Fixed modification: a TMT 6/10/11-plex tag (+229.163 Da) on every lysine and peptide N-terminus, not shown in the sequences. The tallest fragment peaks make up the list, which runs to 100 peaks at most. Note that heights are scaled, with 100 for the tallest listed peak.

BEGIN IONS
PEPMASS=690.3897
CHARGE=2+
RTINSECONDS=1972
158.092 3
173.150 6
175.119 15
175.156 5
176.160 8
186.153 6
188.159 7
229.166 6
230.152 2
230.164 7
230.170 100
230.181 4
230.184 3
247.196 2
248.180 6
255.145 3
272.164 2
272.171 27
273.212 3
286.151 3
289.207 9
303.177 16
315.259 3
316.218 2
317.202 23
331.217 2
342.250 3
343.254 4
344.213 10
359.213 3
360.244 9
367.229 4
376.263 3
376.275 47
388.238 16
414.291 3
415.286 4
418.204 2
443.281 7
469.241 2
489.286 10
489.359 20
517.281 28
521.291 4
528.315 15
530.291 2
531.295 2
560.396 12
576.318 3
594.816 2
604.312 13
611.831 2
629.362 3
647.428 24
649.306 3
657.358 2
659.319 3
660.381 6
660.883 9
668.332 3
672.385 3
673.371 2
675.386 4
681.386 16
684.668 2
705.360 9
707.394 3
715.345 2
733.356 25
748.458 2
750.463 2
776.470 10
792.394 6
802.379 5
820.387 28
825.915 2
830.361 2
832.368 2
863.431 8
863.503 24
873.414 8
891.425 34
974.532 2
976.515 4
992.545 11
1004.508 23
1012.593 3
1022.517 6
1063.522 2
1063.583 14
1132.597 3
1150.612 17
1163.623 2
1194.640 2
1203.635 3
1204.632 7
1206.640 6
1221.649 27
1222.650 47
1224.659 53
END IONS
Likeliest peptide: SAESESALK
How sure: 0.99
Alternative assignments: nothing close
Error: -4.4 ppm; Intensity explained: 55%; Bonds covered: 8 of 8; From protein: Restin homolog (CLIP-190, Q9VJE5); Residues: 824-832; Protein's organism: Drosophila melanogaster; Precursor neutral mass: 1378.765 Da
Identified fragments: 376.275 y1+; 489.359 y2+; 560.396 y3+; 647.428 y4+; 776.470 y5+; 863.503 y6+; 992.545 y7+; 1063.583 y8+; 317.202 b1+; 388.238 b2+; 517.281 b3+; 604.312 b4+; 733.356 b5+; 820.387 b6+; 891.425 b7+; 1004.508 b8+; 974.532 y7-H2O+; 715.345 b5-H2O+; 802.379 b6-H2O+; 873.414 b7-H2O+; 289.207 a1+; 360.244 a2+; 489.286 a3+; 576.318 a4+; 705.360 a5+; 792.394 a6+; 863.431 a7+; 976.515 a8+; 681.386 p-H2O++; 230.170 cleaved tag

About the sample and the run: The material is from Drosophila melanogaster. Conditions of this sample: run type: fraction series; strain: w1118; material: thorax (skeletal muscle), male; mixed conditions: age 1 week and 8 weeks; fraction: 4. Peptides were generated by digestion with trypsin. The mass spectrometer used was Orbitrap Fusion, with HCD as the fragmentation method.